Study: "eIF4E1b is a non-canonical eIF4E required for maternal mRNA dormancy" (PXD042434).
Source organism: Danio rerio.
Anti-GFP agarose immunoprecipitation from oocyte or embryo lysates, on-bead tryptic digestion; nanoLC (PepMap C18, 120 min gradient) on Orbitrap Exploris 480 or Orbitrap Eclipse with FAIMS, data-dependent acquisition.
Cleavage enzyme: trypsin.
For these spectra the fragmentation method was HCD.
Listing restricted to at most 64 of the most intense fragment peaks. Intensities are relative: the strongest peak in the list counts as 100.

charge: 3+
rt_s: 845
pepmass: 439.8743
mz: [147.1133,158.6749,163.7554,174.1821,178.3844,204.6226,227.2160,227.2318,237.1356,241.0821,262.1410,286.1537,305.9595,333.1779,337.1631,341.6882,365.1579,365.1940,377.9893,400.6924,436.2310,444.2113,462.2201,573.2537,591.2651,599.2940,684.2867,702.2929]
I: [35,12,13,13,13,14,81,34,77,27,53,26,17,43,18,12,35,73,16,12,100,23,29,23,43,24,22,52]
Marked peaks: y(1) = 147.11, y(2) = 262.14, y(3) = 333.18, y(4) = 462.22, y(5) = 591.27, b(2) = 237.14, b(3) = 365.19, b(4) = 436.23, b(5) = 599.29, y(4)-18 = 444.21, y(5)-18 = 573.25, y(6)-17 = 702.29, int(HQA) = 337.16
Match: VHQAYQEEADK, probability 0.99
Chemical formula: C56H84N16O21
Mass error: +1.0 ppm
Bonds covered: 9 of 10
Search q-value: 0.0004
Protein: Microtubule-associated tumor suppressor 1 homolog A (mtus1a, A0JMQ7)
Precursor neutral mass: 1316.601 Da
Order not shown by the fragments: V1-H2